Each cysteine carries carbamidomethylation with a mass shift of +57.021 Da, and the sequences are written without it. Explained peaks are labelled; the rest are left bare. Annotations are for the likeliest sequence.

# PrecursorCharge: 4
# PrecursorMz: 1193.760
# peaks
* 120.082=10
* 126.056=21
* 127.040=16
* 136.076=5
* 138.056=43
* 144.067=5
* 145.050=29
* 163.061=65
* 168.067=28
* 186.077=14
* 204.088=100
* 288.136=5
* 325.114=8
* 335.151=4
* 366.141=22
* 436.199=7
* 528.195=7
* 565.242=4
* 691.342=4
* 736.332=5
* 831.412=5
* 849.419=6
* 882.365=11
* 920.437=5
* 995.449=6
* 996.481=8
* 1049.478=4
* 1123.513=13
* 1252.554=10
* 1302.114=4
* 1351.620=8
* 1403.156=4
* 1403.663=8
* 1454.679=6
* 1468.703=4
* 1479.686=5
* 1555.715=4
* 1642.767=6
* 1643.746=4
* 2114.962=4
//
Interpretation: unknown
Measured neutral mass: 4771.011 Da

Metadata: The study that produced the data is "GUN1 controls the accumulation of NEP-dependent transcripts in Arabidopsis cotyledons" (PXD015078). The origin of the sample is Arabidopsis thaliana. Conditions of this sample: strain: Col-0; genotype: wild type; material: seedlings (cotyledons); treatment: lincomycin; time: 6 days after sowing; extract: soluble protein fraction. The protease here was trypsin. Measured on Q Exactive.